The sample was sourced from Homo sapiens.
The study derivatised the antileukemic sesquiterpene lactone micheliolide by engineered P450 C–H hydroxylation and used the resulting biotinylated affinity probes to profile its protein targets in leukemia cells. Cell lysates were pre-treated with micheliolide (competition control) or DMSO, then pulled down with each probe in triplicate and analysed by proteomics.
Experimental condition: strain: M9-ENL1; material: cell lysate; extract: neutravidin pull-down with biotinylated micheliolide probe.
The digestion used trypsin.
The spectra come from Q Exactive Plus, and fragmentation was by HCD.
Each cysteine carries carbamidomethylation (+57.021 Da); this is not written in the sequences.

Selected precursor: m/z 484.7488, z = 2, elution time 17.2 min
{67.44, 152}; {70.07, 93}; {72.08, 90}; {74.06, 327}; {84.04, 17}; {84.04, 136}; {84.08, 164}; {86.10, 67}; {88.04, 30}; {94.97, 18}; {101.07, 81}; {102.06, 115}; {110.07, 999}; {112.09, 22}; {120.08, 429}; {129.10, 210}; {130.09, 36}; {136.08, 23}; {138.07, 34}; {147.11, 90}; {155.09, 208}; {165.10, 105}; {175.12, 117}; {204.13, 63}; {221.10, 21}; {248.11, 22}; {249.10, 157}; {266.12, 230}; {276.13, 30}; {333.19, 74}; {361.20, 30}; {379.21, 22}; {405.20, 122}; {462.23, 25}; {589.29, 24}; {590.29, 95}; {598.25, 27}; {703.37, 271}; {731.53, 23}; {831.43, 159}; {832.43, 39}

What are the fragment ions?
* 175.12 = y1 +R
* 333.19 = y3 +AS
* 462.23 = y4 +E
* 590.29 = y5 +Q
* 703.37 = y6 +L
* 831.43 = y7 +Q
* 266.12 = b2 +HQ
* 379.21 = b3 +L
* 248.11 = b2-H2O
* 249.10 = b2-NH3
* 361.20 = b3-H2O
* 84.04 = imm(E-H2O)
* 86.10 = imm(L/I)
* 101.07 = imm(Q)
* 102.06 = imm(E)
* 110.07 = imm(H)
* 112.09 = imm(R-NH3)

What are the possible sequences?
HQLQEASR
P(correct): 99%

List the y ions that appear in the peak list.
y1, y3, y4, y5, y6 and y7.